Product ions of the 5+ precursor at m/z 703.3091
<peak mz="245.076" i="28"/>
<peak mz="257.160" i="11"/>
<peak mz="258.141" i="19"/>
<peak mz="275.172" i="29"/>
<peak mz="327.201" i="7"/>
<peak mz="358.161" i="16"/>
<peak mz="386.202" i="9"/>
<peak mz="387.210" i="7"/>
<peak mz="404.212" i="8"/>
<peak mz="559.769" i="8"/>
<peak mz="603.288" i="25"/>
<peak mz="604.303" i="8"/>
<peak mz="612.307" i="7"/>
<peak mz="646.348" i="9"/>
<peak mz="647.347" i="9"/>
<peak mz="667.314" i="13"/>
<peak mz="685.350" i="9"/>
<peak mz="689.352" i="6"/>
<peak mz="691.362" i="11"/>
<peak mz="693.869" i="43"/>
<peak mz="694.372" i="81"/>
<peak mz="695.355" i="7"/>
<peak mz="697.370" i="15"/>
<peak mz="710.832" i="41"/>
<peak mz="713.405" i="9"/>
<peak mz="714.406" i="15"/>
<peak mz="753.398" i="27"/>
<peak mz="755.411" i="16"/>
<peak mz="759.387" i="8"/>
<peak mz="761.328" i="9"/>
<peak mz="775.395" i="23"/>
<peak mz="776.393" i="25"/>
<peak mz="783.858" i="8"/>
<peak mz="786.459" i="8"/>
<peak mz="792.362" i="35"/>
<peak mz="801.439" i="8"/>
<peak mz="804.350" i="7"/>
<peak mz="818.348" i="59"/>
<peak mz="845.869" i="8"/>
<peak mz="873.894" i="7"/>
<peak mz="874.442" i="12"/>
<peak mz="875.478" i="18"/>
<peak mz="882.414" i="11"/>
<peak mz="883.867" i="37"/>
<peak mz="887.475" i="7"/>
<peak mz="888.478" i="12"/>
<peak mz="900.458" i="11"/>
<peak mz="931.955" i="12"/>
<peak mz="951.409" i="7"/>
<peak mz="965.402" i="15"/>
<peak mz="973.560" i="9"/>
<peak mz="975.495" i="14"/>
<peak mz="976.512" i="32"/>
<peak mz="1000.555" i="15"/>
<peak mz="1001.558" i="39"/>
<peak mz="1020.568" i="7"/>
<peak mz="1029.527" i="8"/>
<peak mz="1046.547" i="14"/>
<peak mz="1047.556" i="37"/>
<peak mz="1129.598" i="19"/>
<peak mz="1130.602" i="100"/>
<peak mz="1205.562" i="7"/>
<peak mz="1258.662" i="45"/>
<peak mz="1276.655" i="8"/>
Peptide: KFVEGVDSDYHDENMYYSQSSMFPHRSEK
Assignment confidence: 90%
Mods: none
Calculated mass: 3511.5085 Da
Bond coverage: 11 of 28
Protein match: CCR4-NOT transcription complex subunit 2 (Cnot2, Q8C5L3)
Observed mass: 3511.509 Da
Stretches of unproven order: K1-D7, S8-E13, S21-M22, P24-K29
Assigned peaks: 258.141: y2-H2O, 559.769: y9^2+, 603.288: y10^2+, 667.314: y11^2+, 710.832: y12^2+, 753.398: y6, 761.328: b13^2+, 775.395: b7, 783.858: y13-NH3^2+, 792.362: y13^2+, 818.348: b14^2+, 873.894: y14^2+, 883.867: b15^2+, 900.458: y7, 965.402: b16^2+, 1205.562: y10
Looks chimeric with: SAWRVISSIEQK [z=2] - 275.172: y2, 404.212: y3, 691.362: y6, 713.405: b6, 887.475: b8, 1000.555: b9, 1129.598: b10

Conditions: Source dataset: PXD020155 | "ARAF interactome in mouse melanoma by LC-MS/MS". Organism: Mus musculus. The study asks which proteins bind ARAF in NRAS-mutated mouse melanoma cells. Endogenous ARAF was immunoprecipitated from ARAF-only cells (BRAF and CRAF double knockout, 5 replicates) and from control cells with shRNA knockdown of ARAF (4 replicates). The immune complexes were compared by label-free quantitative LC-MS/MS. Conditions of this sample: strain: NRAS-mutated mouse melanoma cells; material: cultured melanoma cells; medium: HAM F-12 with 10% fetal bovine serum; extract: anti-ARAF immunoprecipitation, on-bead tryptic digest. Proteins were digested with trypsin. Spectra from Q Exactive HF-X, fragmentation method HCD.